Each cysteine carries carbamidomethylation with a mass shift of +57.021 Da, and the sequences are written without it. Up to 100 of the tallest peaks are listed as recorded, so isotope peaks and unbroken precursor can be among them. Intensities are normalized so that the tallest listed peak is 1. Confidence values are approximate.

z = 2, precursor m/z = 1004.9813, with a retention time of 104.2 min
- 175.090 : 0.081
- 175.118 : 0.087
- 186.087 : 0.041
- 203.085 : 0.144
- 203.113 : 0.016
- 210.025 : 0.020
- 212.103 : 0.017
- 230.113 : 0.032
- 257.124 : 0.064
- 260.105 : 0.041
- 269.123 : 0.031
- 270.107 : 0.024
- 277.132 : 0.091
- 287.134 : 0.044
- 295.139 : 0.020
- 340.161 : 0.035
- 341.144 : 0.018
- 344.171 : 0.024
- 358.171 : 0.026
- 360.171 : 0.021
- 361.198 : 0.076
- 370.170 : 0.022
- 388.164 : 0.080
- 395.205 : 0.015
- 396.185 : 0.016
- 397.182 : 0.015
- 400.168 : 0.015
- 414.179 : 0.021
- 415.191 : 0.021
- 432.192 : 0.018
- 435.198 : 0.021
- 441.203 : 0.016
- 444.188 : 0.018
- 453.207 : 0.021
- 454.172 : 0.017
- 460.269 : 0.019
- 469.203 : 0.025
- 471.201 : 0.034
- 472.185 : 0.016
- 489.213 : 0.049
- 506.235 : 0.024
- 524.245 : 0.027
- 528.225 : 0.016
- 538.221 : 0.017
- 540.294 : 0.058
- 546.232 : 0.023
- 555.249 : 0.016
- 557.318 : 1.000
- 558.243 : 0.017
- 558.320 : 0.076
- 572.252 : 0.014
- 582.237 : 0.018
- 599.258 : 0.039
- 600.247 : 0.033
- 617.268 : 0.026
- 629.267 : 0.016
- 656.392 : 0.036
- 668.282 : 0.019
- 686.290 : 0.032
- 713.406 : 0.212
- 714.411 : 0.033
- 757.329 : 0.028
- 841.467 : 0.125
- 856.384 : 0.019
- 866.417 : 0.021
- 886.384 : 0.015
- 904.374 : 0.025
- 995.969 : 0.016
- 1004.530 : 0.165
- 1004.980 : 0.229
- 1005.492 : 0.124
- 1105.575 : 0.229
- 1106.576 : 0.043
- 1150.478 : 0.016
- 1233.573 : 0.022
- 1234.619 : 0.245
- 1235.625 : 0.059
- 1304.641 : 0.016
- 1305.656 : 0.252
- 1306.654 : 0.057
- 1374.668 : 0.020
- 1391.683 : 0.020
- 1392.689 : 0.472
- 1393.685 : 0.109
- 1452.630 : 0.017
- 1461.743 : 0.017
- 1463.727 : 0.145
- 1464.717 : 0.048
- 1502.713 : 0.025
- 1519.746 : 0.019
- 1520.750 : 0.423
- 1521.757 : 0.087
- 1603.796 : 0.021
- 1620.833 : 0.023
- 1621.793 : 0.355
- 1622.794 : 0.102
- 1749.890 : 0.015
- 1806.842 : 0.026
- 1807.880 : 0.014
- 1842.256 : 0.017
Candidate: MAGQTGASAETYQGVPVWR
Est. probability: 99%
Other possibilities: n/a
Mods: none | Elemental formula: C87H133N25O28S | Bonds covered: 16 of 18 | Residues the ladder does not order: M1-A2, T11-Y12
Annotation: 175.118 (y1) | 361.198 (y2) | 460.269 (y3) | 557.318 (y4) | 656.392 (y5) | 713.406 (y6) | 841.467 (y7) | 1105.575 (y9) | 1234.619 (y10) | 1305.656 (y11) | 1392.689 (y12) | 1463.727 (y13) | 1520.750 (y14) | 1621.793 (y15) | 203.085 (b2) | 260.105 (b3) | 388.164 (b4) | 489.213 (b5) | 546.232 (b6) | 617.268 (b7) | 904.374 (b10) | 1452.630 (b15) | 344.171 (y2-NH3) | 540.294 (y4-NH3) | 1374.668 (y12-H2O) | 1603.796 (y15-H2O) | 866.417 (y16-H2O²⁺) | 471.201 (b5-H2O) | 472.185 (b5-NH3) | 528.225 (b6-H2O) | 599.258 (b7-H2O) | 600.247 (b7-NH3) | 686.290 (b8-H2O) | 757.329 (b9-H2O) | 1150.478 (b12-H2O) | 175.090 (a2) | 360.171 (a4) | 995.969 (prec-H2O²⁺) | 1004.980 (prec²⁺) | 186.087 (GQ internal) | 212.103 (QT-H2O internal) | 230.113 (QT internal) | 257.124 (AGQ internal) | 269.123 (GQT-H2O internal) | 287.134 (GQT internal) | 358.171 (AGQT internal) | 558.320 (y4 isotope) | 714.411 (y6 isotope) | 1106.576 (y9 isotope) | 1235.625 (y10 isotope) | 1306.654 (y11 isotope) | 1393.685 (y12 isotope) | 1521.757 (y14 isotope) | 1622.794 (y15 isotope)

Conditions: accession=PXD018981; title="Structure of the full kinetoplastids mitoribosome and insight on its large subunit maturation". Species listed for the study: Leishmania tarentolae and Trypanosoma cruzi cruzi. For digestion, trypsin was used. Instrument | Q Exactive.